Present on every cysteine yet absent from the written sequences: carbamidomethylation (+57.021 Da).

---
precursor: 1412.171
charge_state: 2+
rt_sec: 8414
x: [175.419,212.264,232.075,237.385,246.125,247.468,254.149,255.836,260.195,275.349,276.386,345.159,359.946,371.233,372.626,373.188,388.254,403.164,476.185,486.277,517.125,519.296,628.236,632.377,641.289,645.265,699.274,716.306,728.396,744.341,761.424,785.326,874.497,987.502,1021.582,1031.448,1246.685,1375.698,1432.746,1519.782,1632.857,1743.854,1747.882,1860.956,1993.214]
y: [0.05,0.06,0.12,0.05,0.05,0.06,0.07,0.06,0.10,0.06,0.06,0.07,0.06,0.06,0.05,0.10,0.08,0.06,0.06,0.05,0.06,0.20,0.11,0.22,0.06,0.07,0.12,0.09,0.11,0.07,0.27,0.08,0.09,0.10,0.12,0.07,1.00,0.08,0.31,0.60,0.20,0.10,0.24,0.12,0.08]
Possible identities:
- ACIENGASCIDISGEPQFLELMQLK - very strong
Molecular formula: C120H195N31O41S3; Monoisotopic mass: 2822.3289 Da; Intensity explained: 78%; Bond coverage: 17 of 24; Protein: Saccharopine dehydrogenase-like oxidoreductase (SCCPDH, Q8NBX0); Position in protein: 112-136; Precursor neutral mass: 2822.327 Da
Peak identities: b2 at 232.08 | y2 at 260.20 | b3 at 345.16 | y3-NH3 at 371.23 | internal PQF at 373.19 | y3 at 388.25 | internal CIE at 403.16 | internal LMQL at 486.28 | y4 at 519.30 | b6-NH3 at 628.24 | y5 at 632.38 | b6 at 645.27 | b7-NH3 at 699.27 | b7 at 716.31 | internal PQFLEL at 728.40 | y6 at 761.42 | b8-H2O at 785.33 | y7 at 874.50 | y8 at 1021.58 | y10 at 1246.69 | y12 at 1432.75 | y13 at 1519.78 | y14 at 1632.86 | y15 at 1747.88 | y16 at 1860.96

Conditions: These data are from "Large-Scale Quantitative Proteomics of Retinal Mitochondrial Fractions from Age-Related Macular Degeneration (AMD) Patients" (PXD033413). Species of origin: Homo sapiens. Recorded for this sample: material: retinal pigment epithelium, organelle-enriched fraction; clinical group: early AMD (Minnesota Grading System stage 2). The proteins were cleaved with trypsin. The mass spectrometer used for acquisition was Orbitrap Fusion Lumos.